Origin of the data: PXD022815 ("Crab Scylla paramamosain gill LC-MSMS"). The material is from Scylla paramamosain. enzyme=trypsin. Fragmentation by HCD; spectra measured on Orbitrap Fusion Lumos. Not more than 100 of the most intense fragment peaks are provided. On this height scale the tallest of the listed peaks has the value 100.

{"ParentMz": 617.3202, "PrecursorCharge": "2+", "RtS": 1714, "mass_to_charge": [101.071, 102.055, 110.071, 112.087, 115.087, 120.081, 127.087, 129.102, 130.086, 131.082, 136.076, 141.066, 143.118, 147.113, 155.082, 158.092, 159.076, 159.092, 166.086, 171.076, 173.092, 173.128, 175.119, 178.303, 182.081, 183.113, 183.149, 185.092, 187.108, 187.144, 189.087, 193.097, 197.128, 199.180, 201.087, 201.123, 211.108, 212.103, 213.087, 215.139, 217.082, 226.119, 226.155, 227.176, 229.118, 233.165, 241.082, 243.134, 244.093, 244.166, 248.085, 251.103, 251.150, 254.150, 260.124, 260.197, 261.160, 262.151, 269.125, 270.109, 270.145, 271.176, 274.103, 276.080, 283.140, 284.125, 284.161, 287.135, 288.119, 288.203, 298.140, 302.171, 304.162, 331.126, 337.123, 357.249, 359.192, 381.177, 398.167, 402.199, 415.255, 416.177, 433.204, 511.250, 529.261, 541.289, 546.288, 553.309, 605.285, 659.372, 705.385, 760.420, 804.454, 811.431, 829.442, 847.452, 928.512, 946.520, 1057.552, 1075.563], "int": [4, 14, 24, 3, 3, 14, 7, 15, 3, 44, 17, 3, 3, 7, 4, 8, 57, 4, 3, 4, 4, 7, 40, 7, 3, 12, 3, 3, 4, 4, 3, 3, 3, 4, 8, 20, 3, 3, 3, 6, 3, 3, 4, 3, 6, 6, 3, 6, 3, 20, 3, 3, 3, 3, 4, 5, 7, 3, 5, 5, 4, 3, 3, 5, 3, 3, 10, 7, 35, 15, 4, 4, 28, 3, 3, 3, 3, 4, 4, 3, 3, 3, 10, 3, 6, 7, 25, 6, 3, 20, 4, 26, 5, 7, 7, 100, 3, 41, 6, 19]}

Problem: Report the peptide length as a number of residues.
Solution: A total of 11 residues.

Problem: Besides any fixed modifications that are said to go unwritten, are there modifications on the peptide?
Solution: No modification to report.

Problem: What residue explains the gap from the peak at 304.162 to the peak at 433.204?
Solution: The step is 129.042; glutamate (E) has residue mass 129.043 and matches it.

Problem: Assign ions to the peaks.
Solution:
175.119	y1
304.162	y2
433.204	y3
546.288	y4
659.372	y5
760.420	y6
847.452	y7
946.520	y8
1075.563	y9
159.076	b2
288.119	b3
158.092	y1-NH3
287.135	y2-NH3
416.177	y3-NH3
529.261	y4-NH3
829.442	y7-H2O
928.512	y8-H2O
1057.552	y9-H2O
141.066	b2-H2O
270.109	b3-H2O
131.082	a2
260.124	a3
171.076	internal ST-H2O
173.092	internal AE-CO
187.108	internal VS
187.144	internal TI-CO
189.087	internal ST
197.128	internal TI-H2O
199.180	internal IL-CO
201.087	internal AE
201.123	internal EV-CO
211.108	internal EV-H2O
215.139	internal TI
227.176	internal IL
229.118	internal EV
243.134	internal LE
284.161	internal STI-H2O
302.171	internal STI
415.255	internal STIL
102.055	immonium E
112.087	immonium R-NH3

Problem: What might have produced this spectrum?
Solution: SAEVSTILEER (0.99)

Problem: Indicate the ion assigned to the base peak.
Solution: At m/z 847.452 the ion is y7, which denotes the last 7 residues (STILEER), charge 1+.

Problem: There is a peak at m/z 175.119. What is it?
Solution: m/z 175.119 is due to y1, that is, the last residue (R), charge 1+.

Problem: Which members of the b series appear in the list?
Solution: b2 and b3.